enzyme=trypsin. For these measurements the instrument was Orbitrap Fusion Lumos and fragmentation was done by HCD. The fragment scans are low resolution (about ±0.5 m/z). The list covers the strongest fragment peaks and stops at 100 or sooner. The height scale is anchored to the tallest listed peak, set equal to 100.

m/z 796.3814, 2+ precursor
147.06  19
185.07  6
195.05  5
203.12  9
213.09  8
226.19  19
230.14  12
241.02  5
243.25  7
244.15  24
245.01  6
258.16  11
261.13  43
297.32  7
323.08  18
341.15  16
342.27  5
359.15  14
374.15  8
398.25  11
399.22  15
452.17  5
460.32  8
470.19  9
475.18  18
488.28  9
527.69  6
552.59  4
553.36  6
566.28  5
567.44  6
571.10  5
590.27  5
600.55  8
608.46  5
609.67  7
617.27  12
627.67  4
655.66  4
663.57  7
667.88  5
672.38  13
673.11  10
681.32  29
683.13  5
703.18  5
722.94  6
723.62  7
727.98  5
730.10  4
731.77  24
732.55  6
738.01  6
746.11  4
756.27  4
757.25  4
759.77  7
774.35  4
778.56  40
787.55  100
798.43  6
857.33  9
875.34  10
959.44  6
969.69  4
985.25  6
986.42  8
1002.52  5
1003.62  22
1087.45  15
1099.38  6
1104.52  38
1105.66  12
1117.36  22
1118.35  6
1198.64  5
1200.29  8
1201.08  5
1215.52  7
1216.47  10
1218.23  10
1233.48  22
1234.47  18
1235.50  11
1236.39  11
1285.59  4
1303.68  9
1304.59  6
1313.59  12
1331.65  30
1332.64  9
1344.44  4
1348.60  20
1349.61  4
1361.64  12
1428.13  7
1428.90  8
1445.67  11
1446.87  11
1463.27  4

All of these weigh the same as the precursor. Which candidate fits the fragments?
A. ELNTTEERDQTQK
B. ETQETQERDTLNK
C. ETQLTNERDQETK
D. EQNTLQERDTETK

B, i.e. ETQETQERDTLNK. Matched b and y ions per candidate: 10 for A, 24 for B, 14 for C and 10 for D.

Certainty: 0.99
Matched peaks:
mz,ion
147.06,y1
203.12,a2
213.09,b2-H2O
244.15,y2-NH3
261.13,y2
341.15,b3-H2O
359.15,b3
374.15,y3
470.19,b4-H2O
475.18,y4
488.28,b4
590.27,y5
617.27,y10(2+)
672.38,y11-H2O(2+)
681.32,y11(2+)
731.77,y12(2+)
787.55,p-H2O(2+)
857.33,y7-H2O
875.34,y7
986.42,y8-NH3
1002.52,b8
1003.62,y8
1087.45,y9-NH3
1099.38,b9-H2O
1104.52,y9
1105.66,y9 13C
1117.36,b9
1118.35,b9 13C
1215.52,y10-H2O
1216.47,y10-NH3
1233.48,y10
1234.47,y10 13C
1313.59,b11-H2O
1331.65,b11
1332.64,b11 13C
1361.64,y11
1445.67,b12 or y12-NH3